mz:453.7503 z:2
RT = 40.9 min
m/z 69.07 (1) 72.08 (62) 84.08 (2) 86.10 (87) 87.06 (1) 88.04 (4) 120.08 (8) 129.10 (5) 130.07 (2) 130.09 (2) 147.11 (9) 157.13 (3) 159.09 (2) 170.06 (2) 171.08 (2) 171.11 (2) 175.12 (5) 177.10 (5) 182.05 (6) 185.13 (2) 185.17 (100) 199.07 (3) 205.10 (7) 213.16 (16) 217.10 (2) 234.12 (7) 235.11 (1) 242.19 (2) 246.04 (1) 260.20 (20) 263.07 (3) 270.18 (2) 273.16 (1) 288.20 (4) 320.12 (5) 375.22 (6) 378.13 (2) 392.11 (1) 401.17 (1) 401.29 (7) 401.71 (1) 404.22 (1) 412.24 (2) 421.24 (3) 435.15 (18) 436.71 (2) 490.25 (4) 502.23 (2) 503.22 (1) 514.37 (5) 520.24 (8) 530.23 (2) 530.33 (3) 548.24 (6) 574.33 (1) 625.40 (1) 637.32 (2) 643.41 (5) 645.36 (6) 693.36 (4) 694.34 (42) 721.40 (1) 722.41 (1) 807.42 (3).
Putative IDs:
1. VIGFDN[Deamidated]IK	very strong
PTMs: deamidation on N6; Elemental formula: C42H67N9O13; Monoisotopic mass: 905.4858 Da; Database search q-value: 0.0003; Protein's organism: Synechocystis sp.; Precursor neutral mass: 905.486 Da; Order not shown by the fragments: none
Ions assigned: 72.08: V immonium; 84.08: K-NH3 immonium; 86.10: L/I immonium; 88.04: D immonium; 120.08: F immonium; 129.10: y1-H2O; 130.09: y1-NH3; 147.11: y1; 171.11: int IG; 177.10: int GF-CO; 185.17: a2; 205.10: int GF; 213.16: b2; 242.19: a3; 260.20: y2; 270.18: b3; 320.12: int GFD; 375.22: y3; 378.13: int FDN[Deamidated]; 404.22: y7²⁺; 435.15: int GFDN[Deamidated]; 490.25: y4; 637.32: y5; 694.34: y6; 807.42: y7

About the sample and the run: Sample species: Synechocystis sp. PCC 6803 substr. GT-I. Conditions of this sample: strain: PCC 6803 substrain GT-I; material: cells; medium: BG-11; setting: turbidostat photobioreactor, artificial day-night light regime, 7% CO2. Proteins were proteolysed with trypsin. Spectra from Q Exactive HF, fragmentation method HCD.